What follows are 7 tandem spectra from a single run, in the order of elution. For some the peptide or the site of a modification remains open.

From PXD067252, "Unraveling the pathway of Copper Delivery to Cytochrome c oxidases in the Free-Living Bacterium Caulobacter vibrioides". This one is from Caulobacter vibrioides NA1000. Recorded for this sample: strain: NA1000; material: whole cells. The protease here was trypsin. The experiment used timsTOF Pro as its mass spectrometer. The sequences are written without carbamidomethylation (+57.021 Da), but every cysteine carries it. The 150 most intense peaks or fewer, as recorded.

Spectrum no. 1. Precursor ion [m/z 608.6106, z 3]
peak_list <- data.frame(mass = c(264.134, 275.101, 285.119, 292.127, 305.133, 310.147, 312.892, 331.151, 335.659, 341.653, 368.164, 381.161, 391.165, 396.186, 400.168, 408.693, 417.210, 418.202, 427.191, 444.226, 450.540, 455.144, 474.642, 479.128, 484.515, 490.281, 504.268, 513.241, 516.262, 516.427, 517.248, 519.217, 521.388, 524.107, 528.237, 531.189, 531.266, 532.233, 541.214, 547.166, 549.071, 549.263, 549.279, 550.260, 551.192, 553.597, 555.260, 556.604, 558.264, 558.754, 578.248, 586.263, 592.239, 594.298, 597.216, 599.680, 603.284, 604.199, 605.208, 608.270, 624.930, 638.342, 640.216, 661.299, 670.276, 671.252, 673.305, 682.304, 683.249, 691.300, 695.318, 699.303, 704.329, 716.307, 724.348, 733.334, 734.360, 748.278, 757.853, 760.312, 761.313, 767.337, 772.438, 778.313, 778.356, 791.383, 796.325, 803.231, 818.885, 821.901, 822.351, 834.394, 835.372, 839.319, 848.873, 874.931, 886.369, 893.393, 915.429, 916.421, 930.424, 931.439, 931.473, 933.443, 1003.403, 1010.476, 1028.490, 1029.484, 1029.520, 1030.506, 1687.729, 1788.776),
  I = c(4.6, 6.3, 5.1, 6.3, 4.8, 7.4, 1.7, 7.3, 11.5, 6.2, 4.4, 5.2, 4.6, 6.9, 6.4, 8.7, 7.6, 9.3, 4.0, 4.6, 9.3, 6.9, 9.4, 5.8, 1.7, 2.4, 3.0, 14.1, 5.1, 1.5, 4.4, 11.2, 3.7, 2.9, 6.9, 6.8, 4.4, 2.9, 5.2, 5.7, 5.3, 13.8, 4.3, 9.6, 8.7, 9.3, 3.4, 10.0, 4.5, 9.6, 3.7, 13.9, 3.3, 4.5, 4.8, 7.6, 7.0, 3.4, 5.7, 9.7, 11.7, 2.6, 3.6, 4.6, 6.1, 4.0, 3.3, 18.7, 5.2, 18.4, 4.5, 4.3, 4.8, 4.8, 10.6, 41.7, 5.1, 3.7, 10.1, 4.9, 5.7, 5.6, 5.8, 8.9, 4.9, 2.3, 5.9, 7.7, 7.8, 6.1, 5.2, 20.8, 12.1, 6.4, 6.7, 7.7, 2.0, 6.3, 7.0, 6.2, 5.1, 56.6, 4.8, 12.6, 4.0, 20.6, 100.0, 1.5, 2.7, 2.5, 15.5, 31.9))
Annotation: 264.134 [a2]; 275.101 [b2-17]; 292.127 [b2]; 310.147 [y5(2+)]; 408.693 [y8-18(2+)]; 444.226 [b4-18]; 531.266 [b5-18]; 532.233 [b5-17]; 549.263 [b5]; 558.264 [y11(2+)]; 691.300 [b6-18]; 716.307 [y7-17]; 733.334 [y7]; 757.853 [y15-18(2+)]; 778.313 [b7-18]; 796.325 [b7]; 834.394 [y8]; 893.393 [b8]; 931.439 [y9]; 1010.476 [y10-18]; 1028.490 [y10]
What it could be: {"QYGLSCSPPTGGGSHYR": 0.99}
Residues the ladder does not order: Q1-Y2, G3-S5, G13-R17

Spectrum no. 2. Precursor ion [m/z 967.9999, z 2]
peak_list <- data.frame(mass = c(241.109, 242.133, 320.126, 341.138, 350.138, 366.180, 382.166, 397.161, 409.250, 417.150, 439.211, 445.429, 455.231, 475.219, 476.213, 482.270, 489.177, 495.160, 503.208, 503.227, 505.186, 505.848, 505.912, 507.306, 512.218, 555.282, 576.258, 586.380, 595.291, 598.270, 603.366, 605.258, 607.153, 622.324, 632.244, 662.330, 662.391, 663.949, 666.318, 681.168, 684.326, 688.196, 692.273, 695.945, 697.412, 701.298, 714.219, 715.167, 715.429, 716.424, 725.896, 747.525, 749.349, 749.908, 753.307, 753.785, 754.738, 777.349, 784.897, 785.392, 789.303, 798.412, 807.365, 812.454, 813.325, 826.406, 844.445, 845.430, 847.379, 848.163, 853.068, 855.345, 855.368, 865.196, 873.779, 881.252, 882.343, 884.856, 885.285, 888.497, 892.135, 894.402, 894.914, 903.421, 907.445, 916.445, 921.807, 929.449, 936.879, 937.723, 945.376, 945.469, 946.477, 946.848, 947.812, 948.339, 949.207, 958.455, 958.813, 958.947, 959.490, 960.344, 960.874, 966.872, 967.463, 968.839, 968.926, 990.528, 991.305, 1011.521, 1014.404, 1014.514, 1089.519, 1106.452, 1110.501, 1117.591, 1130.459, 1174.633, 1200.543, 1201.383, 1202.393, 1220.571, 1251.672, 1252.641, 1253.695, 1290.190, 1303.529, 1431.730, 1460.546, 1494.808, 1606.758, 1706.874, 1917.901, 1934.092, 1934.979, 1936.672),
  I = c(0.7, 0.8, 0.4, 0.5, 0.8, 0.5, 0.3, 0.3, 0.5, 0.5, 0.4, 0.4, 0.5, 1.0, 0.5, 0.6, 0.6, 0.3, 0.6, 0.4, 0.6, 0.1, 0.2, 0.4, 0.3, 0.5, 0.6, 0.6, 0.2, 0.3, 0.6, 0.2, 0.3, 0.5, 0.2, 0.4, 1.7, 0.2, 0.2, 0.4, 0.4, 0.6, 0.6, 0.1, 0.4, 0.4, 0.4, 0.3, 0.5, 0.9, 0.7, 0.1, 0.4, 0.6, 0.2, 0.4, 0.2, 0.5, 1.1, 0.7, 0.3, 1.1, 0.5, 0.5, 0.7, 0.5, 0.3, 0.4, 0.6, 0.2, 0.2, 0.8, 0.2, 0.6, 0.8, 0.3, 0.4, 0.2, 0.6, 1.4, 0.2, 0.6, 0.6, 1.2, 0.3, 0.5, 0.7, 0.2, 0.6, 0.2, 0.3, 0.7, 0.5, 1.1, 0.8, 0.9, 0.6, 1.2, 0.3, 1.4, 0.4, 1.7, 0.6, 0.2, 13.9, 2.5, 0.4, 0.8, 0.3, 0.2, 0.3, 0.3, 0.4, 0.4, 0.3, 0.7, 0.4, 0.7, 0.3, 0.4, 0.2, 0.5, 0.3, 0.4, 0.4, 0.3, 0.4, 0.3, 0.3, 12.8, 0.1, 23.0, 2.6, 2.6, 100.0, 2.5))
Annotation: 586.380 [y5]; 666.318 [b6]; 697.412 [y6-18]; 715.429 [y6]; 812.454 [y7-18]; 845.430 [y16-17(2+)]; 907.445 [b9]; 959.490 [precursor-17(2+)]; 1011.521 [y9-17]; 1220.571 [b12]; 1251.672 [y12-18]; 1252.641 [y12-17]; 1494.808 [y14]; 1706.874 [y16]
What it could be: {"IDPDPQLGAPTDEAAIRR": 0.60}

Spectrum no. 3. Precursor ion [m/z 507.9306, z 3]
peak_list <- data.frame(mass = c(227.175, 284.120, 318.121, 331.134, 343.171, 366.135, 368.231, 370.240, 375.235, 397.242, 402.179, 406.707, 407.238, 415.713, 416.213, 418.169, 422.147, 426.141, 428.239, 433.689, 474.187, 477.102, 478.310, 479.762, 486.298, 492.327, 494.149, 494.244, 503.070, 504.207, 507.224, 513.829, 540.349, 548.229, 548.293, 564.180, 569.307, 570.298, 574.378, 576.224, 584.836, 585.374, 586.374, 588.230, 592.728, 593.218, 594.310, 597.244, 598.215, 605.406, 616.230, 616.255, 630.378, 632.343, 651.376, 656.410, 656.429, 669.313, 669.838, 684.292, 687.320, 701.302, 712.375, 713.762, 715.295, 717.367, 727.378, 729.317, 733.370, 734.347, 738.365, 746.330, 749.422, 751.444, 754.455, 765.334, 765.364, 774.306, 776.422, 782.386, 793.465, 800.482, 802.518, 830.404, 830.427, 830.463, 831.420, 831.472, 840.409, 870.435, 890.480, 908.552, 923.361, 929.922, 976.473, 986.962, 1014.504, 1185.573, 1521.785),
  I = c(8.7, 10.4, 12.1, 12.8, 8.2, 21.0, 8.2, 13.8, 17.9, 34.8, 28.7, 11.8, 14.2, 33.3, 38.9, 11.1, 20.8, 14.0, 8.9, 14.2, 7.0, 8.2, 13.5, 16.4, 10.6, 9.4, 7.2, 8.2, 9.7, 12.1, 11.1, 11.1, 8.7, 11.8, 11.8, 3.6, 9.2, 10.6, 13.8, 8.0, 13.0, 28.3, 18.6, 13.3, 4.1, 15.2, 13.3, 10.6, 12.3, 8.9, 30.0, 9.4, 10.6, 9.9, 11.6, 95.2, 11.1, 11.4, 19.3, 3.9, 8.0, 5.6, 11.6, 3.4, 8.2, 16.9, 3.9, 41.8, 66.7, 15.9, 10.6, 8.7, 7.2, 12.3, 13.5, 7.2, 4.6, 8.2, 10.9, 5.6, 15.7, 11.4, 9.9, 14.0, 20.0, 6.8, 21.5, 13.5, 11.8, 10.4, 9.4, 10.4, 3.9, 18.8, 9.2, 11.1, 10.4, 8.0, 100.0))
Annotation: 368.231 [y3-17]; 397.242 [y7(2+)]; 422.147 [int(CFN)]; 433.689 [b7(2+)]; 504.207 [b9-17(2+)]; 585.374 [y5]; 586.374 [y5+i]; 598.215 [b5-18]; 616.230 [b5]; 656.410 [y6]; 729.317 [b6]; 793.465 [y7]; 1521.785 [precursor]
What it could be: {"HGCFNLHASLLPR": 0.90}
Residues the ladder does not order: H1-N5, S9-R13

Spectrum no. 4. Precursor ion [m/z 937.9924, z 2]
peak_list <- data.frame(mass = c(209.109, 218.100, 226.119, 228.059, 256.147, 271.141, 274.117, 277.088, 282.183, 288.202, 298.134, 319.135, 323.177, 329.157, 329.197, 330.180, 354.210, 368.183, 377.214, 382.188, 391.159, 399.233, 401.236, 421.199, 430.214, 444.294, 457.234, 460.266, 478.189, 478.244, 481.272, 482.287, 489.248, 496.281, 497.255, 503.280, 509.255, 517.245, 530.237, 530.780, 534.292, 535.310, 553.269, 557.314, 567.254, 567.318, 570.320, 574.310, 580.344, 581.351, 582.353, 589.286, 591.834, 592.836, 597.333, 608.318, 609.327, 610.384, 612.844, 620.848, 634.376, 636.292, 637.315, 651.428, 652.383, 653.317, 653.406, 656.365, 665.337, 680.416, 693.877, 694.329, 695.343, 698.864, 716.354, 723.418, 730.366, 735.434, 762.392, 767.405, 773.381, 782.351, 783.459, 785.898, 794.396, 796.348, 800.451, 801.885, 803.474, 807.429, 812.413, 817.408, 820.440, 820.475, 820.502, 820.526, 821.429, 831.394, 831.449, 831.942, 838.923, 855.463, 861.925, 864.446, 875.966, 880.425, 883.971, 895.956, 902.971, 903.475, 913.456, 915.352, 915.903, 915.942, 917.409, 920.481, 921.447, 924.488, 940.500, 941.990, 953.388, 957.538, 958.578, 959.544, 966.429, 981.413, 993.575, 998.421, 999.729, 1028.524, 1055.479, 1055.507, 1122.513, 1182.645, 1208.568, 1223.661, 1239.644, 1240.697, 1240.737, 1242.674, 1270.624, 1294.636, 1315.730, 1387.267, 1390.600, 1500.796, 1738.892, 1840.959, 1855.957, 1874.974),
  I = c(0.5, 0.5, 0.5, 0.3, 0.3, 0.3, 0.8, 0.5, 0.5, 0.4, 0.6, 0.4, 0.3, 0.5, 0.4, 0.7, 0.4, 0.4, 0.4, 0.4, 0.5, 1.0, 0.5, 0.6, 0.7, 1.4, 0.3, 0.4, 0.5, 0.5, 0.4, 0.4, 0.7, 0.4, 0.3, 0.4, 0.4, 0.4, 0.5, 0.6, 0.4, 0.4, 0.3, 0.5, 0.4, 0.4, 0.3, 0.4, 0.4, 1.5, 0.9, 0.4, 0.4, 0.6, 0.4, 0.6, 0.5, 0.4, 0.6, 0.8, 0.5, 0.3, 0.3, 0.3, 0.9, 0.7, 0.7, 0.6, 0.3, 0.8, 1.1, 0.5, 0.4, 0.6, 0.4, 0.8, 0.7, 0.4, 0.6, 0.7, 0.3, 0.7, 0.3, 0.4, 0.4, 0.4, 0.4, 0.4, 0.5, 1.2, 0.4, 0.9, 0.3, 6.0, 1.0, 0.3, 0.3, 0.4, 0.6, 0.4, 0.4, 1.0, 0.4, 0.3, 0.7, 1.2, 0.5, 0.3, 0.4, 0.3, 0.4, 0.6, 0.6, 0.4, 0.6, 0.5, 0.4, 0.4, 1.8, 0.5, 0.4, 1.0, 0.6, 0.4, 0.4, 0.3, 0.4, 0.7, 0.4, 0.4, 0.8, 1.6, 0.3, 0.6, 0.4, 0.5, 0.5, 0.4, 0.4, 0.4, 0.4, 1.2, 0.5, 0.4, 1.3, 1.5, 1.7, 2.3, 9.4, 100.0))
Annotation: 288.202 [y2]; 444.294 [y4]; 489.248 [b4]; 581.351 [y5]; 582.353 [y5+i]; 591.834 [y11(2+)]; 652.383 [y6]; 693.877 [y13(2+)]; 716.354 [b13(2+)]; 723.418 [y7]; 794.396 [b15(2+)]; 807.429 [y15(2+)]; 820.475 [y8]; 864.446 [y16(2+)]; 940.500 [y9-17]; 957.538 [y9]; 1055.507 [b9]; 1182.645 [y11]; 1294.636 [b12]; 1500.796 [y14]; 1874.974 [precursor]
What it could be: {"FNINFGPQHPAAHGVLR": 0.90}
Residues the ladder does not order: F5-G6, P7-Q8, G14-V15, L16-R17

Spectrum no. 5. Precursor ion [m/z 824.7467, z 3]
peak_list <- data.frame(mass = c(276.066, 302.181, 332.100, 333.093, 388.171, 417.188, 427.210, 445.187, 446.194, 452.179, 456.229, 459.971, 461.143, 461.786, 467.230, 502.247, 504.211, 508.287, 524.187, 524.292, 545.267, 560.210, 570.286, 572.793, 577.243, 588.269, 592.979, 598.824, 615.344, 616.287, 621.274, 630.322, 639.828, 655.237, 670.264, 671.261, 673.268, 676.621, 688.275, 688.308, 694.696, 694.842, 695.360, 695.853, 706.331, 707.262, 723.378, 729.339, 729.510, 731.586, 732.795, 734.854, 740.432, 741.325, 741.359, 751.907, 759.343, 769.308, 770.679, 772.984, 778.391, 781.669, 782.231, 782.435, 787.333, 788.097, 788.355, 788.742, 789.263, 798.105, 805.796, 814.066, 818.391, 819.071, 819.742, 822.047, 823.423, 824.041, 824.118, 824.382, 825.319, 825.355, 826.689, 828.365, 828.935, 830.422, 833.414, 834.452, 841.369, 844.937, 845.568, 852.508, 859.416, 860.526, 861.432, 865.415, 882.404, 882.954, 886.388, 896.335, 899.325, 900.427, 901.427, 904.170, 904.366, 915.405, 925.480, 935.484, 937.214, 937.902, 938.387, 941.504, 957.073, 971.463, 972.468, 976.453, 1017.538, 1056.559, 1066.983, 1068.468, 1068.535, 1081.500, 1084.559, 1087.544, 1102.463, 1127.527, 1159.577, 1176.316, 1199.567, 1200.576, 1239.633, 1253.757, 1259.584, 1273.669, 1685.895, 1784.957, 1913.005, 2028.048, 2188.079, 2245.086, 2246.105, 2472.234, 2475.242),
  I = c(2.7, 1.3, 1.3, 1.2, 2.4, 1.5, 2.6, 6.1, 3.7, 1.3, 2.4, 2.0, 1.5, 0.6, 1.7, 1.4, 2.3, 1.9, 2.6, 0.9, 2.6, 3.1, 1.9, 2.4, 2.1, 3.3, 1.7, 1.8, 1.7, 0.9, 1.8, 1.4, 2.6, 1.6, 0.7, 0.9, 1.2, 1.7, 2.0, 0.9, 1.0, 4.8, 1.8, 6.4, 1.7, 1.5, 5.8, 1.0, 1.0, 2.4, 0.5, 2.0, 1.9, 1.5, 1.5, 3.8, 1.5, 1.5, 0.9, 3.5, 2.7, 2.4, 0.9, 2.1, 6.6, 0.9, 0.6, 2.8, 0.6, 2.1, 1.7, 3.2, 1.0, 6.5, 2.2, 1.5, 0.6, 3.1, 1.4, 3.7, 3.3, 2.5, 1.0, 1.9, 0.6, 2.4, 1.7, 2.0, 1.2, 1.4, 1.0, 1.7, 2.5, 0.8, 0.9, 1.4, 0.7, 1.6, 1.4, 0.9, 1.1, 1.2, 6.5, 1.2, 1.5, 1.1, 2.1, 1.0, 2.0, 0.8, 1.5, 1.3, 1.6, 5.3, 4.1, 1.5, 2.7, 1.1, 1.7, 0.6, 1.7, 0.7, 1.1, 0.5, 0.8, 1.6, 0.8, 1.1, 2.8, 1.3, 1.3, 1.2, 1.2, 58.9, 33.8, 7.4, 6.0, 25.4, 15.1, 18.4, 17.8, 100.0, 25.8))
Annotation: 276.066 [int(CD)]; 417.188 [a5]; 445.187 [b5]; 446.194 [b5+i]; 461.143 [int(GCDQ)]; 508.287 [y4]; 560.210 [b6]; 670.264 [b7-18]; 688.275 [b7]; 694.842 [y13(2+)]; 723.378 [y7]; 759.343 [a8]; 778.391 [y15-17(2+)]; 787.333 [b8]; 819.071 [precursor-17(3+)]; 834.452 [y16-18(2+)]; 882.404 [b9-18]; 900.427 [b9]; 971.463 [b10]; 972.468 [b10+i]; 1084.559 [b11]; 1159.577 [y11-17]; 1199.567 [b12]; 1200.576 [b12+i]; 1273.669 [y12]; 1685.895 [y16]; 1784.957 [y17]; 1913.005 [y18]; 2028.048 [y19]; 2188.079 [y20]; 2245.086 [y21]; 2246.105 [y21+i]; 2472.234 [precursor]
What it could be: {"GGIGCDQVIAIDPPRAEGASAYVR": 0.99}
Residues the ladder does not order: G1-I3, P13-E17, G18-S20, A21-R24

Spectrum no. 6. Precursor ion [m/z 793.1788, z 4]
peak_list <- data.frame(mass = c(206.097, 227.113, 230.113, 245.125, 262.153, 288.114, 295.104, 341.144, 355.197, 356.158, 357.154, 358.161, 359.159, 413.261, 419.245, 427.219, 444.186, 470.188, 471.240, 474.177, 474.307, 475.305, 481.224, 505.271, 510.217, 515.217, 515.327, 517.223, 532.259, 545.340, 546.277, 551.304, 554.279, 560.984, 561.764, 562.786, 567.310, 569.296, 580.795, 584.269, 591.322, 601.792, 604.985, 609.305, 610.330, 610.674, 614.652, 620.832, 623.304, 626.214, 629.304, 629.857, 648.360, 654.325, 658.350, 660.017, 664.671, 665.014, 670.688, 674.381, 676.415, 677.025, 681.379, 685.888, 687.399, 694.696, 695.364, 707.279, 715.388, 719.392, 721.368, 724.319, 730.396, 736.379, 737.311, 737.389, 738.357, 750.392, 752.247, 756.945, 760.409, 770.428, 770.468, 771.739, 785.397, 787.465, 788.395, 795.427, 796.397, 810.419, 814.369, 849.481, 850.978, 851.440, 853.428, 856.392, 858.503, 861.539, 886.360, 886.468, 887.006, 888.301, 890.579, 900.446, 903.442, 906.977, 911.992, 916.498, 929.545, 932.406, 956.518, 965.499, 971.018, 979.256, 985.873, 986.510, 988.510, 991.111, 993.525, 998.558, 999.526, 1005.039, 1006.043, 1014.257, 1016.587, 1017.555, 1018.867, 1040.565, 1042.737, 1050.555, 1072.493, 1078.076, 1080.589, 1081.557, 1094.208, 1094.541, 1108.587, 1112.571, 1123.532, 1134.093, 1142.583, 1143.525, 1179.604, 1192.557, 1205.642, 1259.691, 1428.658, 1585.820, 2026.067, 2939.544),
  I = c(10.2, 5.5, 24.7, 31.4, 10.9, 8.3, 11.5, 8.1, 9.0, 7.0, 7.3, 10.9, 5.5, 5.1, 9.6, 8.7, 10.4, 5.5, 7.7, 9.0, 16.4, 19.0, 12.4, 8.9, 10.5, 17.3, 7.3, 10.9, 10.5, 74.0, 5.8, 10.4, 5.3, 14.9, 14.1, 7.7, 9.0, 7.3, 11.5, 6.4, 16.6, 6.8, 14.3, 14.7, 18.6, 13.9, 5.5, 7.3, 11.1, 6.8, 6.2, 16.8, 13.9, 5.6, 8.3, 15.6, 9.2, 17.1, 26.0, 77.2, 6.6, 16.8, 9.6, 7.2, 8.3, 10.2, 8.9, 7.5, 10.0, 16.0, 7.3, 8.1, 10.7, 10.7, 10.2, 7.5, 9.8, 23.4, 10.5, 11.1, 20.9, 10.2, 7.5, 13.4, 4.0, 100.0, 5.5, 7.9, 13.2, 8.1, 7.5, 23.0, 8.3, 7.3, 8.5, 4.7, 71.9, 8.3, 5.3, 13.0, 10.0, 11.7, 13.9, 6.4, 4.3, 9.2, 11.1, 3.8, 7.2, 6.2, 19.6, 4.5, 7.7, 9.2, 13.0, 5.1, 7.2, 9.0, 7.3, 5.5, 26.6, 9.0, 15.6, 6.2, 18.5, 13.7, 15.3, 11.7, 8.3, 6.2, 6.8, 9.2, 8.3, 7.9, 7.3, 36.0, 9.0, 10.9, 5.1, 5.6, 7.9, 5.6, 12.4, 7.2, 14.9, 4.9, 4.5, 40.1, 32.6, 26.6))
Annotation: 230.113 [int(SAA)]; 245.125 [y2-17]; 262.153 [y2]; 358.161 [int(DEI)]; 474.307 [y4]; 545.340 [y5]; 620.832 [y12-18(2+)]; 623.304 [int(PAPDEI)]; 674.381 [y6]; 724.319 [b7]; 787.465 [y7]; 858.503 [y8]; 911.992 [b18-18(2+)]; 929.545 [y9]; 956.518 [b19(2+)]; 985.873 [y29(3+)]; 998.558 [y10-18]; 1005.039 [b20-17(2+)]; 1016.587 [y10]; 1112.571 [b22-17(2+)]; 2026.067 [b20]
What it could be: {"VDPAPDEILLKPHASGLSANQSAALEALVSR": 0.90}
Residues the ladder does not order: V1-D2, P3-E7, I8-A19, L28-V29, S30-R31

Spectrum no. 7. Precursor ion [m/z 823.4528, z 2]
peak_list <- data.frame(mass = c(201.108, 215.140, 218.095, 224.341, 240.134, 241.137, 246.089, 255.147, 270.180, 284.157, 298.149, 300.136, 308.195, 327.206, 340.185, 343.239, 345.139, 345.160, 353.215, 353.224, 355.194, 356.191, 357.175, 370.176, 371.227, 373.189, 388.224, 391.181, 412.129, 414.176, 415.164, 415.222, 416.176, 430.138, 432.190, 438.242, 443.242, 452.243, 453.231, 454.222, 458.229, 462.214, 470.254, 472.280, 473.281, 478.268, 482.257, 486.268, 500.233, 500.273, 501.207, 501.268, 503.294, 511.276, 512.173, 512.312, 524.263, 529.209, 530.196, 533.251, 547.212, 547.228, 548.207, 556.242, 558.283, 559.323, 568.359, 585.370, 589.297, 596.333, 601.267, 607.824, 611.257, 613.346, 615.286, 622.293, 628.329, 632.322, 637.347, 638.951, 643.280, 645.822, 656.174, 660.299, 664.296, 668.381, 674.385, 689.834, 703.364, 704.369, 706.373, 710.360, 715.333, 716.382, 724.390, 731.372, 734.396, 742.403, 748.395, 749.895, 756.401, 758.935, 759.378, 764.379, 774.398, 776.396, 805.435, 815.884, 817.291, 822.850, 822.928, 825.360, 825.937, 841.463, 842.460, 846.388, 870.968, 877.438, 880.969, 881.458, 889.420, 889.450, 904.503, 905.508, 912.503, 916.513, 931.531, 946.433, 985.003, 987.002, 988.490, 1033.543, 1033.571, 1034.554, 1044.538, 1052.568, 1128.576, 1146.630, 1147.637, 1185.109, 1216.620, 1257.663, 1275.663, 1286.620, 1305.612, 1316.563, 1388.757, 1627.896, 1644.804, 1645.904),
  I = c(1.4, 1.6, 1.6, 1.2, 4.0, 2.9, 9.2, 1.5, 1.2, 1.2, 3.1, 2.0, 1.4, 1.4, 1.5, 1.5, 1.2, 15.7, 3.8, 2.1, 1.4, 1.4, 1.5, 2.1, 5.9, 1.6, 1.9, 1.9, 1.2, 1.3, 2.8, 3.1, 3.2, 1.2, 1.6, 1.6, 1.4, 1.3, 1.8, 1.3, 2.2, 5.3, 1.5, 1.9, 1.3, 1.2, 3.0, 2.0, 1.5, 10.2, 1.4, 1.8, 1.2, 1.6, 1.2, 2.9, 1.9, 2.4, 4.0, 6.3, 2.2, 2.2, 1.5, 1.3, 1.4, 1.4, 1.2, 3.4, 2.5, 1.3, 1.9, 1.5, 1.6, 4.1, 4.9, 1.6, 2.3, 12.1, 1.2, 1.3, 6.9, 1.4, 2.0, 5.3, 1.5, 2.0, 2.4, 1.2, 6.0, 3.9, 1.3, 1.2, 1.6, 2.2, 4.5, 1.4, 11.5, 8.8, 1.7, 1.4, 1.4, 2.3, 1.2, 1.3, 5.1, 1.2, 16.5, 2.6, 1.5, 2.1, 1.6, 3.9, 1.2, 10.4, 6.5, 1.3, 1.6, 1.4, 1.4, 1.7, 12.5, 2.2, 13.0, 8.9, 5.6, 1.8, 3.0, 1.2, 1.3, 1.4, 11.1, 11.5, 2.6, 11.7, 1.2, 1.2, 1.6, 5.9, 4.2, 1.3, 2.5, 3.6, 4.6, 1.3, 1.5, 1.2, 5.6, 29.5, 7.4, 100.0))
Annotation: 240.134 [b2-18]; 343.239 [a3]; 353.215 [b3-18]; 371.227 [b3]; 453.231 [y3]; 482.257 [b4-18]; 500.273 [b4]; 524.263 [y4]; 596.333 [b5-17]; 613.346 [b5]; 637.347 [y5]; 724.390 [b6-18]; 734.396 [y6]; 742.403 [b6]; 758.935 [y13(2+)]; 805.435 [y7]; 841.463 [b7]; 842.460 [b7+i]; 904.503 [y8]; 905.508 [y8+i]; 912.503 [b8]; 1033.543 [y9]; 1034.554 [y9+i]; 1146.630 [y10]; 1147.637 [y10+i]; 1257.663 [y11-18]; 1275.663 [y11]; 1388.757 [y12]
What it could be: {"EKLEIEVAPIAFMR": 0.99}
Residues the ladder does not order: F12-R14